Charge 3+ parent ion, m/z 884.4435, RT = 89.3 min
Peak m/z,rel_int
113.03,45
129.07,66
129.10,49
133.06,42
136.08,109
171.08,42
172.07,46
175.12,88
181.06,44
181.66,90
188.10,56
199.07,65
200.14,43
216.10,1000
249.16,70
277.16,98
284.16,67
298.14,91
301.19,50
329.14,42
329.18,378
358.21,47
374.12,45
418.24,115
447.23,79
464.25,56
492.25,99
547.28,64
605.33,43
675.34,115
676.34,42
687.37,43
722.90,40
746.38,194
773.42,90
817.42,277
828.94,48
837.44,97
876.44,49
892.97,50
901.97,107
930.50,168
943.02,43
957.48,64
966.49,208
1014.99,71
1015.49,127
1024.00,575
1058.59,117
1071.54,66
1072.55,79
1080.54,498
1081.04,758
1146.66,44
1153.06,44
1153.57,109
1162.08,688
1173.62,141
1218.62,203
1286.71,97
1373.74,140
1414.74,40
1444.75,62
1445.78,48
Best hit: TNIYLDEEQTASLDKLAAQEGVSR (confidence 99%)
Mods: none
Theoretical neutral mass: 2650.3086 Da
Intensity explained: 86%
Backbone bonds with an ion: 20 of 23
Explained peaks: {"b2": 216.10, "y20++ isotope": 1081.04, "y21++": 1162.08, "y19++": 1024.00, "y20++": 1080.54, "b3": 329.18, "y8": 817.42, "y18++": 966.49, "y22++": 1218.62, "y7": 746.38, "y9": 930.50, "y11": 1173.62, "y13": 1373.74, "y19-NH3++": 1015.49, "y10": 1058.59, "y4": 418.24, "y6": 675.34, "y21-NH3++": 1153.57, "immonium Y": 136.08, "y17++": 901.97, "b4": 492.25, "int IY": 277.16, "y16++": 837.44, "y12": 1286.71, "y15++": 773.42, "y1": 175.12, "y19-H2O++": 1014.99, "int IY-CO": 249.16, "y20-H2O++": 1071.54, "b2-NH3": 199.07, "y5": 547.28, "y18-H2O++": 957.48, "a2": 188.10, "a4": 464.25, "y17-H2O++": 892.97, "a3": 301.19, "y16-NH3++": 828.94, "y21-H2O++": 1153.06, "y13++": 687.37, "b5": 605.33, "y14++": 722.90}

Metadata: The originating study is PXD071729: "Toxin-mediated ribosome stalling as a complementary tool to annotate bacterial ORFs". The specimen is from Mycobacterium tuberculosis H37Rv. The digestion used trypsin. Acquisition instrument: Orbitrap Eclipse.